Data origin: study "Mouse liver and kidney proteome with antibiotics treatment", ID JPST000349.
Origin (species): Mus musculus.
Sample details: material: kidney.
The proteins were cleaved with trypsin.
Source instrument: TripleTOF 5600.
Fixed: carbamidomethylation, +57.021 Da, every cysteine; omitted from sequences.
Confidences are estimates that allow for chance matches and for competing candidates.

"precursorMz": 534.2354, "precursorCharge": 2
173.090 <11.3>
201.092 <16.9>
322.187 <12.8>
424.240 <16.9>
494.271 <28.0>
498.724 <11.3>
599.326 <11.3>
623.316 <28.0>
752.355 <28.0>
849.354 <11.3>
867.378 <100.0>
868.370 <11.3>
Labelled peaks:
322.187	y2
494.271	y4
623.316	y5
752.355	y6
867.378	y7
498.724	y8^2+
173.090	a2
Top hit: AEDEEATFR (firm, 99%)
Modifications: none
Precursor error: -0.4 ppm
Backbone bonds with an ion: 6 of 8
Protein: Small integral membrane protein 24 (Smim24, Q0VG18)
Taxon: Mus musculus
Precursor neutral mass: 1066.456 Da